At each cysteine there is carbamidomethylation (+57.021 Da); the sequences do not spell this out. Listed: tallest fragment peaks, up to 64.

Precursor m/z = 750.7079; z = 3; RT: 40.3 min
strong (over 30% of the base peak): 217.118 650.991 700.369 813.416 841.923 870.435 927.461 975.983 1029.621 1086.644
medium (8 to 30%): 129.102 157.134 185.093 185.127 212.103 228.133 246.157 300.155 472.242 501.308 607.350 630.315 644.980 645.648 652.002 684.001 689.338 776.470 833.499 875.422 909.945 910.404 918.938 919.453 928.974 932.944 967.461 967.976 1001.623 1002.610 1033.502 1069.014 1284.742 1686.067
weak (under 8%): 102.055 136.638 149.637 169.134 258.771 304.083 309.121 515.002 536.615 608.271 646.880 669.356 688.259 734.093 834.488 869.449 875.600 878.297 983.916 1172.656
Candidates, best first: {"LADPNGGPEGEEQIRGALAEAR": "fairly confident, 90%"}
Mods: none
Chemical formula: C93H152N30O35
Share of listed intensity explained: 50%
Bond coverage: 9 of 21
Protein: Vinculin (VCL, P18206)
Protein positions: 395-416
Neutral mass: 2249.102 Da
Order not shown by the fragments: P8-E9, G10-E20, A21-R22
Peaks accounted for: 102.055 is imm E; 157.134 is a2; 185.127 is b2; 212.103 is internal PN; 246.157 is y2; 300.155 is b3; 608.271 is b7-NH3; 650.991 is y19(3+); 689.338 is y20(3+); 700.369 is y13(2+); 813.416 is y15(2+); 841.923 is y16(2+); 870.435 is y17(2+); 918.938 is y18-NH3(2+); 927.461 is y18(2+); 967.461 is y19-NH3(2+); 975.983 is y19(2+); 1033.502 is y20(2+); 1069.014 is y21(2+)

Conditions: Source species: Homo sapiens. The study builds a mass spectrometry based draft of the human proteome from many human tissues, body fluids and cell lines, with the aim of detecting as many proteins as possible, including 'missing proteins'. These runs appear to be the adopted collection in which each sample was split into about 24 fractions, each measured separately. The peptide ions were fragmented by HCD.